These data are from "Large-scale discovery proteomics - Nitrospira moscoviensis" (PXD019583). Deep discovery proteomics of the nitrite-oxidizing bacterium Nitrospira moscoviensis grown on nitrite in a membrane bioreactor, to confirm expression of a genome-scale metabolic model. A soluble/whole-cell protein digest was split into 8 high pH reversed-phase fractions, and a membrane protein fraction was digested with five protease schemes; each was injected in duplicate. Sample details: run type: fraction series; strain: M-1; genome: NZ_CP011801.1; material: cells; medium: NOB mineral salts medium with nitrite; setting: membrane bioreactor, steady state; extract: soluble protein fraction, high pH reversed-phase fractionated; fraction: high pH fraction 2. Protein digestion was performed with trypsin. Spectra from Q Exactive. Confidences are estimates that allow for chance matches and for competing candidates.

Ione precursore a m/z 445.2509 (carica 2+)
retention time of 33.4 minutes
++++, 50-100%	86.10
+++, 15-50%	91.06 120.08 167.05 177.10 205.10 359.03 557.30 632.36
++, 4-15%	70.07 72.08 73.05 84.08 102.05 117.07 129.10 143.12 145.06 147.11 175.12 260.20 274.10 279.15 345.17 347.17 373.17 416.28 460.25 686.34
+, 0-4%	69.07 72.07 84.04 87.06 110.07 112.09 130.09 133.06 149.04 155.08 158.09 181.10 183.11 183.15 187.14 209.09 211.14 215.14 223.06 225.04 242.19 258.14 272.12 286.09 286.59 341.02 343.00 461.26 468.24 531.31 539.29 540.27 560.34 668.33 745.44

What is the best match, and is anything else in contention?
SGITDGVLK
Reliability: 99%

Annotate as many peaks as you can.
147.11 y1 +K, 260.20 y2 +L, 416.28 y4 +GV, 531.31 y5 +D, 632.36 y6 +T, 745.44 y7 +I, 145.06 b2 +SG, 258.14 b3 +I, 129.10 y1-H2O, 130.09 y1-NH3, 242.19 y2-H2O, 117.07 a2, 272.12 internal-DGV, 274.10 internal-TDG, 373.17 internal-TDGV, 72.08 V immonium, 84.08 K-NH3 immonium, 86.10 L/I immonium

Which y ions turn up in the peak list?
y1, y2, y4, y5, y6 and y7.

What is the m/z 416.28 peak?
You are looking at y4 at m/z 416.28, which corresponds to the last 4 residues (GVLK), charge 1+.